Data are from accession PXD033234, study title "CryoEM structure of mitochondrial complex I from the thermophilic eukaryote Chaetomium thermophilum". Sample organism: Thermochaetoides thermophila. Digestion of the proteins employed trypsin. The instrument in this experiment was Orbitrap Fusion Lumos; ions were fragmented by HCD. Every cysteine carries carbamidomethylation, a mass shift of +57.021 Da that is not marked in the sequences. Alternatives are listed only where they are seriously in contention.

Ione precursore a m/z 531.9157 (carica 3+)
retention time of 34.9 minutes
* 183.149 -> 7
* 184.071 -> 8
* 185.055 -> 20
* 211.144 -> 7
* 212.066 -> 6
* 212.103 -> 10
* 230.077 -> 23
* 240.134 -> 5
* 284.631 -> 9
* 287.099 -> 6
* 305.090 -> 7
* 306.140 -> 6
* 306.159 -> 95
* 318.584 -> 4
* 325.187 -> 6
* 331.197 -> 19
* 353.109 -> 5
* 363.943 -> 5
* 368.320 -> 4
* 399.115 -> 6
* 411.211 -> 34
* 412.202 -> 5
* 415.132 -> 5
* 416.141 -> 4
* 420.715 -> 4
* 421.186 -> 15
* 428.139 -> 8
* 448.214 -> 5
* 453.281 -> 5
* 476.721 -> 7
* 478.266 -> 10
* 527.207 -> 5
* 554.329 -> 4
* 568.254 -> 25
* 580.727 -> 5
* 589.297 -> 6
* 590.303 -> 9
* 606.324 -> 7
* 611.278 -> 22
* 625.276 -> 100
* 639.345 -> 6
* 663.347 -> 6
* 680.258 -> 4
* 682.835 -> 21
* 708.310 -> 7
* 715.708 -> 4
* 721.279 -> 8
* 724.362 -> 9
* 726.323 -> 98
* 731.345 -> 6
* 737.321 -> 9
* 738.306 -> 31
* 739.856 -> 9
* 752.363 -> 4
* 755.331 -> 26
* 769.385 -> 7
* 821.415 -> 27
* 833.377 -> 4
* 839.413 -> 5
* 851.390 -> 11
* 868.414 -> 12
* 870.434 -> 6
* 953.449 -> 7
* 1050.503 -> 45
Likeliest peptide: NN[+0.9840]GEKPNITGFDMR (confidence 75%); else N[+0.9840]NGEKPNITGFDMR (confidence 25%)
The site of the modification is ambiguous.
Protein match: Uncharacterized protein (CTHT_0025810, G0S681)
Ions assigned, taking the likeliest candidate: y2+ +MR 306.159; y3+ +D 421.186; y4+ +F 568.254; y4++ 284.631; y5+ +G 625.276; y6+ +T 726.323; y7+ +I 839.413; y8+ +N 953.449; y9+ +P 1050.503; y12++ +GEK 682.835; b2+ +NN[+0.9840] 230.077; b3+ +G 287.099; b4+ +E 416.141; b7+ +KPN 755.331; b8+ +I 868.414; y6-H2O+ 708.310; y13-H2O++ 731.345; b2-H2O+ 212.066; b4-NH3+ 399.115; b5-NH3+ 527.207; b7-H2O+ 737.321; b7-NH3+ 738.306; b8-NH3+ 851.390; b9-NH3++ 476.721; PN internal 212.103; PNI internal 325.187; KPNI internal 453.281